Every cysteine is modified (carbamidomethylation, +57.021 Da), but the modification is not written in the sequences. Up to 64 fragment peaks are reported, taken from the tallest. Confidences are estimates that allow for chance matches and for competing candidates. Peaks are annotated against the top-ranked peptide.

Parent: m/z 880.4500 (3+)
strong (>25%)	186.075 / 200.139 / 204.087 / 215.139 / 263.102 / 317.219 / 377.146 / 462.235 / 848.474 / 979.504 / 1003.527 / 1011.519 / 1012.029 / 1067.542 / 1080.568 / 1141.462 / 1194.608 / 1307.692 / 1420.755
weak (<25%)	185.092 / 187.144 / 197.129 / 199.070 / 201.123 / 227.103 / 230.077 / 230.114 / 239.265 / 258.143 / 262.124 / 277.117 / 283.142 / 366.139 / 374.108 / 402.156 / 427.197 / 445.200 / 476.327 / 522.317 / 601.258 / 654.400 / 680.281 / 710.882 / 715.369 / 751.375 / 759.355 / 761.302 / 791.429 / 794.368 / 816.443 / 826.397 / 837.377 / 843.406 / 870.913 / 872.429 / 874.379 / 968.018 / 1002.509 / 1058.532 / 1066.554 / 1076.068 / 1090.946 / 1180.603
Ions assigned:
- 317.22: y3
- 654.40: y6
- 848.47: y8
- 979.50: y9
- 1080.57: y10
- 1194.61: y11
- 1307.69: y12
- 1420.76: y13
- 710.88: y13^2
- 968.02: y18^2
- 1011.52: y19^2
- 263.10: b2
- 377.15: b3
- 816.44: y15-H2O^2
- 1002.51: y19-H2O^2
- 1066.55: y20-H2O^2
- 1180.60: y22-NH3^2
- 601.26: b5-NH3
- 201.12: internal VT
- 230.08: internal DN
- 230.11: internal TQ
- 258.14: internal TVG
- 1012.03: y19^2 isotope
What it could be:
  FDNLQSGEVTQLLNTMGHHTVGLK (very strong, 99%)
Modified residues: none
Calculated mass: 2638.3173 Da
Matched intensity: 51%
Bond coverage: 12 of 23
Protein: Neuroblast differentiation-associated protein AHNAK (AHNAK, Q09666)
Organism: Homo sapiens
Stretches of unproven order: F1-D2, L4-Q5, G7-Q11, G17-H18, H19-V21, G22-K24

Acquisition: Organism(s): Homo sapiens. Conditions of this sample: material: saphenous vein tissue; clinical group: normal saphenous vein; extract: 4 M guanidine hydrochloride extract. Fragmented by HCD.